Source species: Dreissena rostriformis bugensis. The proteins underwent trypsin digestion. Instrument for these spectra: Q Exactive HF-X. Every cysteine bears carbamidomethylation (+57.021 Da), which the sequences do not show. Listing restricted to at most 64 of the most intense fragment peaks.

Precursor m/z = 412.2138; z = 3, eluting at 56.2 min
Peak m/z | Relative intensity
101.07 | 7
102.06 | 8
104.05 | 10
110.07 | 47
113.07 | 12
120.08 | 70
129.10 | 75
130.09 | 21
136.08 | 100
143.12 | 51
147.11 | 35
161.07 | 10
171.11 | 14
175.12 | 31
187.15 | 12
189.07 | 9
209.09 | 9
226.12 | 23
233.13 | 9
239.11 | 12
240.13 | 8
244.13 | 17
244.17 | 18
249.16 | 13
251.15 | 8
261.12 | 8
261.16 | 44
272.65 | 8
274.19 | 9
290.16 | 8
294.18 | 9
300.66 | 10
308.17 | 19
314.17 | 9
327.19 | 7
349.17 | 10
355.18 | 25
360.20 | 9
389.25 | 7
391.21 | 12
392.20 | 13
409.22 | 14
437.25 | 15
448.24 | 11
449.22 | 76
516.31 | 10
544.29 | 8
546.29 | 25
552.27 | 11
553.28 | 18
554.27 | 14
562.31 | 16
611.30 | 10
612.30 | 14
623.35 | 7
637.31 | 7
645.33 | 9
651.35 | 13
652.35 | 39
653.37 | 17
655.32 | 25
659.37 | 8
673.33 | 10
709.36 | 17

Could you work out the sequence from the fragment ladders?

A precursor at m/z 412.2138 with charge 3+ means a neutral mass of 1233.620 Da.

The y ions, taken from the C-terminus, build up from water plus a proton (19.018):
y1 147.11: +128.09 = K
y2 261.16: +114.05 = N
y3 392.20: +131.04 = M
y4 449.22: +57.02 = G
y5 562.31: +113.09 = L/I
From the last y ion to the whole peptide (MH+): 672.32 = residues left unassigned

Series: b; read from: N-terminus; start: a proton (1.007):
b2 171.11: +170.10 = a gap that could be A + V, or G + L/I
b3 308.17: +137.06 = H
b4 409.22: +101.05 = T
b6 673.33: +264.11 = a gap that could be T + Y

From these steps alone: {170.10}HT{264.11}LGMNK. Read L as L or I.

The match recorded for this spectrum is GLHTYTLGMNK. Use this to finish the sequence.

GL weighs 170.106, for the gap of 170.10.
YT weighs 264.111, for the gap of 264.11.
Its calculated mass is 1233.618 Da, and the precursor gives 1233.620.

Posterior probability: 99%
Fragment matches: 136.08 is imm. Y | 449.22 is y4 | 129.10 is y1-18 | 143.12 is a2 | 110.07 is imm. H | 261.16 is y2 | 147.11 is y1 | 655.32 is b6-18 | 130.09 is y1-17 | 308.17 is b3 | 244.13 is y2-17 | 562.31 is y5 | 409.22 is b4 | 171.11 is b2 | 554.27 is b5-18 | 392.20 is y3 | 239.11 is HT internal | 391.21 is b4-18 | 104.05 is imm. M | 161.07 is GM-28 internal | 673.33 is b6 | 189.07 is GM internal | 645.33 is y6-18 | 290.16 is b3-18 | 251.15 is LH internal